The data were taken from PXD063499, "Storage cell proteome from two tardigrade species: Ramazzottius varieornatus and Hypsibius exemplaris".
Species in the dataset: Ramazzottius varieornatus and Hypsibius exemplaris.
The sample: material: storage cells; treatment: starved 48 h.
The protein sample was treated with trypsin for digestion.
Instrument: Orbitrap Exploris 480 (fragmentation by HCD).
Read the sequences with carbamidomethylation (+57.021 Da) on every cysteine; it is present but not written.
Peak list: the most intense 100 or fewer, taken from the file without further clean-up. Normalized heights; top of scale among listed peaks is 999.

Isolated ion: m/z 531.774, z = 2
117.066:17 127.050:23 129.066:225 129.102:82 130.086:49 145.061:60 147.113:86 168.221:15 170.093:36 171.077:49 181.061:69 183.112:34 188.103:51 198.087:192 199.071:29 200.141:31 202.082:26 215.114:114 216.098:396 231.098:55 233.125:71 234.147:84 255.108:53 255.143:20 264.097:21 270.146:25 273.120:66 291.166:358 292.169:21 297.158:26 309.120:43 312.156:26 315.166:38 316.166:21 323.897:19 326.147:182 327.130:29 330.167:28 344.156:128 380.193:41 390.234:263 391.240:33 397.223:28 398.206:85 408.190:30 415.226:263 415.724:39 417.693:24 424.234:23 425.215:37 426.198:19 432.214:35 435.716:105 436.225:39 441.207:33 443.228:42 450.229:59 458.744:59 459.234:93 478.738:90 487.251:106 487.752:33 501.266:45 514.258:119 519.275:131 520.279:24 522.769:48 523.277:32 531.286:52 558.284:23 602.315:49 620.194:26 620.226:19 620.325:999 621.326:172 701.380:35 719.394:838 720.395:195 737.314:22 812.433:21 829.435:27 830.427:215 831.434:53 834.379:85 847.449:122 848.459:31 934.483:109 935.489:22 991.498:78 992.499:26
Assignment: AGSQVTEVGSK
Estimated probability: 99%
Formula: C43H75N13O18
Matched intensity: 80%
Bonds covered: 10 of 10
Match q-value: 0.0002
From protein: C-CAP/cofactor C-like domain-containing protein (RvY_16585-1, A0A1D1W6G6)
Residues: 270-280
Precursor neutral mass: 1061.533 Da
Residues the ladder does not order: none
Fragment ions:
* 147.113 = y1
* 234.147 = y2
* 291.166 = y3
* 390.234 = y4
* 519.275 = y5
* 620.325 = y6
* 719.394 = y7
* 847.449 = y8
* 424.234 = y8²⁺
* 934.483 = y9
* 991.498 = y10
* 129.066 = b2
* 216.098 = b3
* 344.156 = b4
* 443.228 = b5
* 129.102 = y1-H2O
* 130.086 = y1-NH3
* 501.266 = y5-H2O
* 602.315 = y6-H2O
* 701.380 = y7-H2O
* 829.435 = y8-H2O
* 830.427 = y8-NH3
* 415.226 = y8-H2O²⁺
* 458.744 = y9-H2O²⁺
* 459.234 = y9-NH3²⁺
* 487.251 = y10-H2O²⁺
* 198.087 = b3-H2O
* 326.147 = b4-H2O
* 327.130 = b4-NH3
* 425.215 = b5-H2O
* 426.198 = b5-NH3
* 188.103 = a3
* 522.769 = precursor-H2O²⁺
* 117.066 = int(GS-CO)
* 127.050 = int(GS-H2O)
* 145.061 = int(GS)
* 231.098 = int(TE)
* 255.108 = int(GSQ-H2O)
* 273.120 = int(GSQ)
* 297.158 = int(SQV-H2O)
* 312.156 = int(VTE-H2O)
* 315.166 = int(SQV)
* 330.167 = int(VTE)
* 292.169 = y3 isotope
* 391.240 = y4 isotope
* 415.724 = y8-H2O²⁺ isotope
* 487.752 = y10-H2O²⁺ isotope
* 520.279 = y5 isotope
* 621.326 = y6 isotope
* 720.395 = y7 isotope
* 831.434 = y8-NH3 isotope
* 848.459 = y8 isotope
* 935.489 = y9 isotope
* 992.499 = y10 isotope